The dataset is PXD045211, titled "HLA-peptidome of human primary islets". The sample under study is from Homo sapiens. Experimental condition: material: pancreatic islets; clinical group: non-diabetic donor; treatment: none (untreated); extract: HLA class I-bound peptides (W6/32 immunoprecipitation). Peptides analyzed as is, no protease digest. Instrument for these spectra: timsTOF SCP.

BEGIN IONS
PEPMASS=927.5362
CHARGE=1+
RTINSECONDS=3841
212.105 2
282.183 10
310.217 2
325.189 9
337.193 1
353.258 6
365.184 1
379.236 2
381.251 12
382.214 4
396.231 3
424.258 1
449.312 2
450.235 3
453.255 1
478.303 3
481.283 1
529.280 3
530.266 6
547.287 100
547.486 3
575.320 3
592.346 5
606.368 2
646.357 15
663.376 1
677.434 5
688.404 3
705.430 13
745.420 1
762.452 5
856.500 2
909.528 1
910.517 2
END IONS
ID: APIVPNLGF
Match confidence: firm, 99%
Modifications: none; Elemental formula: C45H70N10O11; Calculated mass: 926.5226 Da; Precursor error: +6.9 ppm; Explained intensity: 90%; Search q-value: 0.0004; Source protein: Pancreatic triacylglycerol lipase (PNLIP, P16233); Residues: 224-232; Species: Homo sapiens; Measured neutral mass: 926.529 Da
Ions assigned:
| m/z | ion |
|---|---|
| 450.235 | y4 |
| 547.287 | y5 |
| 646.357 | y6 |
| 856.500 | y8 |
| 282.183 | b3 |
| 381.251 | b4 |
| 478.303 | b5 |
| 592.346 | b6 |
| 705.430 | b7 |
| 762.452 | b8 |
| 530.266 | y5-NH3 |
| 575.320 | b6-NH3 |
| 688.404 | b7-NH3 |
| 745.420 | b8-NH3 |
| 353.258 | a4 |
| 677.434 | a7 |
| 909.528 | p-H2O |
| 212.105 | internal PN |
| 310.217 | internal PIV |
| 325.189 | internal PNL |
| 382.214 | internal PNLG |
| 424.258 | internal IVPN |